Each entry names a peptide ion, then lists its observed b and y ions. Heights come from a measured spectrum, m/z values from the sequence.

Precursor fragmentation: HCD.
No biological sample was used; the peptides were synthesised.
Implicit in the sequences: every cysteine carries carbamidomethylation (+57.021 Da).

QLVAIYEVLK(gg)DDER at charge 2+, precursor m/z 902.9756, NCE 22
1280.6117/100 "y9"
1464.7329/58 "y11"
889.4374/55 "y6"
776.3533/54 "y5"
341.2183/44 "b3"
525.3395/42 "b5"
534.2155/42 "y4"
988.5058/42 "y7"
1393.6958/42 "y10"
1117.5483/41 "y8"
304.1616/32 "y2"
782.4043/29 "y12²⁺"
412.2554/27 "b4"
916.5139/24 "b8"
1029.5979/22 "b9"
1271.7358/20 "b10"
817.4454/17 "b7"
242.1499/15 "b2"

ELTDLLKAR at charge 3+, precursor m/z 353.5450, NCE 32
487.3351/100 "y4"
374.2510/89 "y3"
600.4191/52 "y5"
408.7505/31 "y7²⁺"
246.1561/30 "y2"
358.2267/29 "y6²⁺"
175.1190/28 "y1"
300.7132/26 "y5²⁺"
715.4461/25 "y6"
244.1712/7 "y4²⁺"
816.4938/4 "y7"
187.6292/1 "y3²⁺"

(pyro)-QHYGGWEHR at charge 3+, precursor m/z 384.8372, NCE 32
249.0982/100 "b2"
312.1779/68 "y2"
441.2205/47 "y3"
175.1190/43 "y1"
526.2045/21 "b5"
741.3427/20 "y6"
469.1830/19 "b4"
412.1616/14 "b3"
156.5926/13 "y2²⁺"
371.1750/12 "y6²⁺"
684.3212/9 "y5"
627.2997/6 "y4"
314.1535/4 "y4²⁺"
452.7067/4 "y7²⁺"
712.2838/2 "b6"

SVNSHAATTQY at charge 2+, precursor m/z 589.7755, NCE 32
667.3158/100 "b7"
182.0812/96 "y1"
596.2787/75 "b6"
768.3635/73 "b8"
187.1077/52 "b2"
525.2416/35 "b5"
997.4697/28 "b10"
869.4112/25 "b9"
310.1397/23 "y2"
992.4432/14 "y9"
411.1874/8 "y3"
301.1506/6 "b3"
388.1827/4 "b4"
435.2092/4 "b9²⁺"
791.3682/4 "y7"
878.4003/4 "y8"
334.1616/3 "b7²⁺"
384.6854/3 "b8²⁺"
298.6430/2 "b6²⁺"
499.2385/2 "b10²⁺"
512.2351/2 "y4"
583.2722/2 "y5"
439.7038/1 "y8²⁺"

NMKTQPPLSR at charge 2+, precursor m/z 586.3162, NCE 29
569.3406/100 "y5"
798.4468/98 "y7"
463.7745/55 "y8²⁺"
697.3992/37 "y6"
926.5418/34 "y8"
603.2919/18 "b5"
246.0907/16 "b2"
475.2333/15 "b4"
374.1856/11 "b3"
529.2948/9 "y9²⁺"
175.1190/8 "y1"
472.2878/7 "y4"

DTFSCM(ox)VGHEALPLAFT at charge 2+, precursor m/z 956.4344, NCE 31
1364.5609/100 "b12"
548.3079/72 "y5"
1251.4769/52 "b11"
267.1339/38 "y2"
731.3105/29 "b13²⁺"
626.2421/20 "b11²⁺"
1180.4398/20 "b10"
590.7235/16 "b10²⁺"
682.7841/11 "b12²⁺"
1051.3972/11 "b9"
661.3920/7 "y6"
823.3711/7 "b15²⁺"
217.0819/6 "b2"
787.8525/5 "b14²⁺"
1574.6978/5 "b14"
1645.7349/5 "b15"
120.0655/4 "y1"
338.1711/3 "y3"
364.1503/3 "b3"
451.1823/3 "b4"
857.3168/3 "b7"

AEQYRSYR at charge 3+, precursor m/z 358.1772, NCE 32
436.7223/100 "y6²⁺"
501.2436/81 "y7²⁺"
425.2143/58 "y3"
175.1190/41 "y1"
372.6930/33 "y5²⁺"
338.1823/19 "y2"
201.0870/13 "b2"
291.1613/11 "y4²⁺"